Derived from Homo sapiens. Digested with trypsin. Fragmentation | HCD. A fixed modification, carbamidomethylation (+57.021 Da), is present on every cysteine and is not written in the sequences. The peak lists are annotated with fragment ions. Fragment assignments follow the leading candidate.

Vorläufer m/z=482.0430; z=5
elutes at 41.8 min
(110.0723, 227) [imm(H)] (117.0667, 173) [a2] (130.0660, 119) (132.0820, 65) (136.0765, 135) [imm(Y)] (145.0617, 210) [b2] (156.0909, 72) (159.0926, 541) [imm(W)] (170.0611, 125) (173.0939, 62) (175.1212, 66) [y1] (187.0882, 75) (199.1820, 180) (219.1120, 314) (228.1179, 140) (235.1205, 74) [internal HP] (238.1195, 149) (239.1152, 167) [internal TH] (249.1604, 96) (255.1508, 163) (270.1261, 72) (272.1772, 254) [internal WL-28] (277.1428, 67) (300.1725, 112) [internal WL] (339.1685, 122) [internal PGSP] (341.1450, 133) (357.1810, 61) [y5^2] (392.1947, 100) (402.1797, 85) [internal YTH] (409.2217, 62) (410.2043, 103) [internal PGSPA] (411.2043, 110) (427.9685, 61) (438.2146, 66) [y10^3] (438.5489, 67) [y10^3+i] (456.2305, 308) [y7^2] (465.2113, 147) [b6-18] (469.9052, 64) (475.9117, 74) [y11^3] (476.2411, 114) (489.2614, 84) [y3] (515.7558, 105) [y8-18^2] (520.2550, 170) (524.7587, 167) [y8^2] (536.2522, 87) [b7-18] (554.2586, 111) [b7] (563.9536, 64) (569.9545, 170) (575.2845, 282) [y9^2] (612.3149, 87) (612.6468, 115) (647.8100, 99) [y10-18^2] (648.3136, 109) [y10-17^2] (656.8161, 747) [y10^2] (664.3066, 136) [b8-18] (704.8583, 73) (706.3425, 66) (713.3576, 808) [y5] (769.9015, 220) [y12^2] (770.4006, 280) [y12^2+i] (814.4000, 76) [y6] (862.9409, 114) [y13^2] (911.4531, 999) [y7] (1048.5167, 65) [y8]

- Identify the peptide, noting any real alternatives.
  SGPGSPAQWLLYTHPTHSWQR - 0.99

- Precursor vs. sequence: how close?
  Error in ppm: +5.0 (calculated m/z 482.0406).

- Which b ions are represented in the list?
  b2 and b7.

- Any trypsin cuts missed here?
  Missed sites: 0.